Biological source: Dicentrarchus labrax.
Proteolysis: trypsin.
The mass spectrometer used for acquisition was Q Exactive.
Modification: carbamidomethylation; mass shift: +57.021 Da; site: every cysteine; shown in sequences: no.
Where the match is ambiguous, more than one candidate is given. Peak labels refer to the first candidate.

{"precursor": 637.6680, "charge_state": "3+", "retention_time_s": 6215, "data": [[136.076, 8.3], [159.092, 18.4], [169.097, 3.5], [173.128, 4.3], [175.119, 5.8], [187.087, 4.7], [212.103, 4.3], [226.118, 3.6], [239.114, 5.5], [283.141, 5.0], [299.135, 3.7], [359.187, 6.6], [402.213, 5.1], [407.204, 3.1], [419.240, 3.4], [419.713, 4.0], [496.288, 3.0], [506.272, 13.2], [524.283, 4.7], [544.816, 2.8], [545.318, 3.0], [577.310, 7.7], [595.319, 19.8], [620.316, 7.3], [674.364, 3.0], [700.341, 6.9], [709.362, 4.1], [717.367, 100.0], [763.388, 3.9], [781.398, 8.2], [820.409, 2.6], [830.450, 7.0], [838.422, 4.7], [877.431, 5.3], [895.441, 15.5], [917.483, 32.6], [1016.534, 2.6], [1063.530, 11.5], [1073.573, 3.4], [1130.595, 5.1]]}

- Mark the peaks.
  y1 = 175.119, y3 = 419.240, y4 = 506.272, y5 = 620.316, y6 = 717.367, y6^2 = 359.187, y7 = 830.450, y8 = 917.483, y10 = 1073.573, y11 = 1130.595, b2 = 239.114, b5 = 524.283, b6 = 595.319, b7 = 781.398, b8 = 838.422, b8^2 = 419.713, b9 = 895.441, y3-NH3 = 402.213, y6-NH3 = 700.341, b4-H2O = 407.204, b6-H2O = 577.310, b7-H2O = 763.388, b8-H2O = 820.409, b9-H2O = 877.431, b11-H2O = 1063.530, a5 = 496.288, internal-PN = 212.103, internal-PNS = 299.135, immonium W = 159.092

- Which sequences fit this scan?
  HTVSVAWGGVSIPNSPFR
ID confidence: 0.99

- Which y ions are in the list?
  y1, y3, y4, y5, y6, y7, y8, y10 and y11.

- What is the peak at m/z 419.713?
  m/z 419.713 is b8^2: the first 8 residues (HTVSVAWG), charge 2+.